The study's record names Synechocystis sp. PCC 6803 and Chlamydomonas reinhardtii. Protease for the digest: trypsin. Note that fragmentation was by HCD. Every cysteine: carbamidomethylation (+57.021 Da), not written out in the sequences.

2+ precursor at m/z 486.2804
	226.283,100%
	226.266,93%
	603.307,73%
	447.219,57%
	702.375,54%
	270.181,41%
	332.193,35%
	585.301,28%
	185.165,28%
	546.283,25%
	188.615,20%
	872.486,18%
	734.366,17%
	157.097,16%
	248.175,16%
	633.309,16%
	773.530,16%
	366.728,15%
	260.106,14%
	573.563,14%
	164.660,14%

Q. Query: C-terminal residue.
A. Lysine (K).

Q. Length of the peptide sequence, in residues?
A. The peptide is 11 residues long.

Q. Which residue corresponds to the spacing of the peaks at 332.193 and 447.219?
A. Subtraction gives 115.026, which matches the residue mass of asparagine (N) with deamidation (115.027).

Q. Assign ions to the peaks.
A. 332.193 (y4), 447.219 (y5), 546.283 (y6), 603.307 (y7), 702.375 (y8), 872.486 (y10), 157.097 (b2), 270.181 (b3)

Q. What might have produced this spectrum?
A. VGLVGVN[+0.9840]GAGK (secure)

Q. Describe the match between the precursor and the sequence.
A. Error in ppm: +1.5 (calculated m/z 486.2796).